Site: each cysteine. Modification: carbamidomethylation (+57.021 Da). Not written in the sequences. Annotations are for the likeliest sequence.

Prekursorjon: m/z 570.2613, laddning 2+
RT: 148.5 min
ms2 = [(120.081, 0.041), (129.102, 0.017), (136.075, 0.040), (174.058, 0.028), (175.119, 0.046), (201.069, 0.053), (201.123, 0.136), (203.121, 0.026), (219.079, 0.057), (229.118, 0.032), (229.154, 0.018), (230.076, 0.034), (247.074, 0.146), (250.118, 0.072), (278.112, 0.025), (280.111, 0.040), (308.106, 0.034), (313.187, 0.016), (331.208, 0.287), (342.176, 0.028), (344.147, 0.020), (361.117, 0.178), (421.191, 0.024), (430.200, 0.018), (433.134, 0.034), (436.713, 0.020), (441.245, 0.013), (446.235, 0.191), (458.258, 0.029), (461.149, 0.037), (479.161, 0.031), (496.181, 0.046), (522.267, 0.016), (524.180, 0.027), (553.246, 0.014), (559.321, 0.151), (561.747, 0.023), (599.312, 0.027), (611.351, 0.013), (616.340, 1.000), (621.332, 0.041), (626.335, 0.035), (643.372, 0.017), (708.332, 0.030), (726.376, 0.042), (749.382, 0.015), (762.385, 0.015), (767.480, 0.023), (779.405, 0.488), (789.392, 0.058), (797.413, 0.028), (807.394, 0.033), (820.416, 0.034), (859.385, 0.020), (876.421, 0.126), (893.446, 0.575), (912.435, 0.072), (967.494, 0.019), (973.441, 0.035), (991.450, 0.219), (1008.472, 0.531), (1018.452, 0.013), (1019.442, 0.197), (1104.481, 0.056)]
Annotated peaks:
imm(Y)	136.08
y1	175.12
ID-28 internal	201.12
a2	219.08
ID internal	229.12
DN internal	230.08
b2	247.07
NY-28 internal	250.12
NY internal	278.11
y3	331.21
b3	361.12
y4	446.24
b4	524.18
y5	559.32
precursor-17^2	561.75
y6-17	599.31
y6	616.34
y7	779.41
y8-17	876.42
y8	893.45
y9-17	991.45
y9	1008.47
Sequence: MDNYGIDGVR
Probability: 0.99
Modifications: none
Elemental formula: C47H74N14O17S
Calculated monoisotopic mass: 1138.5077 Da
Precursor mass error: +0.3 ppm
Intensity explained: 76%
Bond coverage: 8 of 9
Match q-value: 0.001

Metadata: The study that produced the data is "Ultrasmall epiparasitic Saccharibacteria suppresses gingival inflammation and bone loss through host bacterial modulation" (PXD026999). The material is from Schaalia odontolytica. Conditions of this sample: material: cell wall; medium: brain heart infusion (BHI) broth; time: 24 h growth; extract: mutanolysin-released cell wall proteins. Digestion of the proteins employed trypsin. Measurements were performed with Orbitrap Fusion as the instrument.